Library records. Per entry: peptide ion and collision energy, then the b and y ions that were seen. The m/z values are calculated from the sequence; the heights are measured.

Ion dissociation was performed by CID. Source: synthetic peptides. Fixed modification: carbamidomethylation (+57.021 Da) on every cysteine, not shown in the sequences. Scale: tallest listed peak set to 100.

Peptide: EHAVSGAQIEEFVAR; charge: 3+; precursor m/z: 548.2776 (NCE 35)
175.12	6 "y1"
246.16	34 "y2"
267.11	1 "b2"
311.17	3 "y5²⁺"
326.66	11 "b7²⁺"
345.22	30 "y3"
375.69	13 "y6²⁺"
390.69	31 "b8²⁺"
432.23	47 "y7²⁺"
437.21	6 "b4"
447.23	98 "b9²⁺"
492.29	61 "y4"
496.26	11 "y8²⁺"
511.75	65 "b10²⁺"
524.25	11 "b5"
531.78	1 "y9²⁺"
560.29	1 "y10²⁺"
576.27	53 "b11²⁺"
581.27	3 "b6"
603.81	5 "y11²⁺"
621.34	84 "y5"
649.80	31 "b12²⁺"
652.30	21 "b7"
653.34	7 "y12²⁺"
688.86	5 "y13²⁺"
699.34	36 "b13²⁺"
734.86	22 "b14²⁺"
750.38	100 "y6"
757.39	2 "y14²⁺"
780.36	61 "b8"
863.46	38 "y7"
893.45	16 "b9"
1022.49	4 "b10"

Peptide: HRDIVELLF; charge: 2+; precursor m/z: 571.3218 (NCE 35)
166.09	3 "y1"
279.17	6 "y2"
294.17	4 "b2"
375.70	3 "b6²⁺"
392.25	2 "y3"
432.24	35 "b7²⁺"
488.78	100 "b8²⁺"
521.30	2 "y4"
522.28	6 "b4"
621.35	5 "b5"
750.39	5 "b6"
848.48	3 "y7"
863.47	12 "b7"
976.56	15 "b8"

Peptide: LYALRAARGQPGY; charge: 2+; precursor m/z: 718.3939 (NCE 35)
239.10	2 "y2"
277.15	9 "b2"
336.16	31 "y3"
348.19	8 "b3"
410.21	2 "y8²⁺"
458.28	12 "b8²⁺"
461.28	2 "b4"
486.79	8 "b9²⁺"
488.26	3 "y9²⁺"
521.24	4 "y5"
544.80	4 "y10²⁺"
550.82	34 "b10²⁺"
580.32	5 "y11²⁺"
599.35	3 "b11²⁺"
617.38	13 "b5"
627.86	100 "b12²⁺"
661.85	7 "y12²⁺"
677.34	7 "y6"
688.41	5 "b6"
748.37	9 "y7"
759.45	4 "b7"
819.41	27 "y8"
915.55	7 "b8"
972.57	4 "b9"
1100.63	2 "b10"
1254.71	4 "b12"

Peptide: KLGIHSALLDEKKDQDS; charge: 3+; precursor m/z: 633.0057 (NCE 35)
221.08	1 "y2"
242.19	2 "b2"
299.21	2 "b3"
318.70	2 "b6²⁺"
349.14	3 "y3"
354.21	3 "b7²⁺"
360.68	2 "y6²⁺"
410.76	6 "b8²⁺"
412.29	5 "b4"
425.20	11 "y7²⁺"
464.16	2 "y4"
467.30	8 "b9²⁺"
482.71	6 "y8²⁺"
524.81	11 "b10²⁺"
539.26	12 "y9²⁺"
549.35	7 "b5"
589.33	15 "b11²⁺"
592.26	25 "y5"
595.80	6 "y10²⁺"
653.38	3 "b12²⁺"
674.83	11 "y12²⁺"
707.42	6 "b7"
717.43	5 "b13²⁺"
720.35	7 "y6"
743.36	27 "y13²⁺"
774.94	17 "b14²⁺"
799.90	4 "y14²⁺"
820.50	12 "b8"
828.42	90 "y15²⁺"
838.97	9 "b15²⁺"
849.39	9 "y7"
884.96	100 "y16²⁺"
896.48	6 "b16²⁺"
933.59	4 "b9"
964.42	12 "y8"
1048.61	10 "b10"
1077.51	5 "y9"
1177.66	3 "b11"
1190.59	2 "y10"
1261.63	1 "y11"
1348.66	1 "y12"

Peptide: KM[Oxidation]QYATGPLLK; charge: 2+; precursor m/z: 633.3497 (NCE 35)
260.20	15 "y2"
276.14	15 "b2"
470.33	15 "y4"
503.75	15 "b9²⁺"
527.36	31 "y5"
560.30	15 "b10²⁺"
569.30	100 "y10²⁺"
699.44	54 "y7"
739.34	8 "b6"
796.37	8 "b7"
862.50	46 "y8"
990.56	54 "y9"
1006.50	31 "b9"
1119.59	31 "b10"
1137.60	62 "y10"

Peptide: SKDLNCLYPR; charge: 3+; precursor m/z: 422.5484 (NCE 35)
136.59	3 "y2²⁺"
175.12	2 "y1"
216.13	8 "b2"
218.12	4 "y3²⁺"
272.17	29 "y2"
274.66	4 "y4²⁺"
279.65	2 "b5²⁺"
331.16	2 "b3"
354.68	11 "y5²⁺"
359.66	29 "b6²⁺"
411.70	13 "y6²⁺"
416.21	43 "b7²⁺"
435.24	100 "y3"
444.25	6 "b4"
468.24	2 "y7²⁺"
497.74	15 "b8²⁺"
525.76	5 "y8²⁺"
546.26	1 "b9²⁺"
548.32	19 "y4"
558.29	5 "b5"
589.80	2 "y9²⁺"
708.35	2 "y5"
718.32	12 "b6"
831.40	3 "b7"

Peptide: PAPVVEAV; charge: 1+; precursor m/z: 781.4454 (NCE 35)
266.15	2 "b3"
365.22	19 "b4"
417.23	3 "y4"
464.29	35 "b5"
593.33	50 "b6"
613.36	87 "y6"
664.37	100 "b7"
684.39	2 "y7"

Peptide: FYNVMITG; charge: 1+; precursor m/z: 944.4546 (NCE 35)
425.18	4 "b3"
520.28	1 "y5"
524.25	9 "b4"
634.32	1 "y6"
655.29	31 "b5"
768.37	100 "b6"
869.42	59 "b7"

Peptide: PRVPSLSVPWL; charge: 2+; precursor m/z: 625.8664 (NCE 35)
254.16	1 "b2"
318.18	6 "y2"
353.23	2 "b3"
415.23	73 "y3"
467.28	7 "b9²⁺"
514.30	3 "y4"
537.31	2 "b5"
560.32	34 "b10²⁺"
601.33	1 "y5"
650.40	4 "b6"
737.43	4 "b7"
836.50	100 "b8"
898.50	1 "y8"

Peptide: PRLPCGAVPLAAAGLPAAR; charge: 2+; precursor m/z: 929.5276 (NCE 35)
367.25	3 "b3"
414.25	8 "y4"
474.76	2 "b9²⁺"
504.30	3 "y11²⁺"
527.33	3 "y5"
531.30	3 "b10²⁺"
553.84	3 "y12²⁺"
566.82	5 "b11²⁺"
584.35	8 "y6"
602.34	5 "b12²⁺"
617.87	6 "y14²⁺"
624.33	6 "b5"
637.86	6 "b13²⁺"
655.39	8 "y7"
666.37	10 "b14²⁺"
681.35	8 "b6"
697.88	5 "y15²⁺"
722.91	3 "b15²⁺"
726.43	10 "y8"
746.41	8 "y16²⁺"
752.39	8 "b7"
771.43	3 "b16²⁺"
797.46	15 "y9"
802.95	3 "y17²⁺"
806.95	11 "b17²⁺"
842.47	19 "b18²⁺"
851.46	24 "b8"
881.00	19 "y18²⁺"
910.55	13 "y10"
948.51	2 "b9"
1007.60	100 "y11"
1061.59	6 "b10"
1106.67	15 "y12"
1132.63	10 "b11"
1177.71	13 "y13"
1203.67	13 "b12"
1234.73	21 "y14"
1274.70	10 "b13"
1331.73	11 "b14"
1394.76	6 "y15"
1444.81	39 "b15"
1491.81	65 "y16"
1604.89	32 "y17"
1683.94	23 "b18"